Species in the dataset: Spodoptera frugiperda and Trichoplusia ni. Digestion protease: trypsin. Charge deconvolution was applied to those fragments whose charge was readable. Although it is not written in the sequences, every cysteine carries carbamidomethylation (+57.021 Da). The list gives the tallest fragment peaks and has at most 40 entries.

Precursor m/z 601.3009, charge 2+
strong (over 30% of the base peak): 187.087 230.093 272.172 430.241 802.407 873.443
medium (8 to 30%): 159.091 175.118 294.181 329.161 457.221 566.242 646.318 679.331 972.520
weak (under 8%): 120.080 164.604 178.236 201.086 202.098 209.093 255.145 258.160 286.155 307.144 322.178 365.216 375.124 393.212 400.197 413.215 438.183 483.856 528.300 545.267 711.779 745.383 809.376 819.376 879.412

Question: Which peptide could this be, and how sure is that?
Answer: (+43.01)-WVAGVTDPSAR
Probability: 90%

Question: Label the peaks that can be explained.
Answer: 175.12 = y1, 430.24 = y4, 545.27 = y5, 646.32 = y6, 745.38 = y7, 802.41 = y8, 873.44 = y9, 972.52 = y10, 230.09 = b1, 329.16 = b2, 400.20 = b3, 457.22 = b4, 413.22 = y4-NH3, 202.10 = a1, 159.09 = immonium W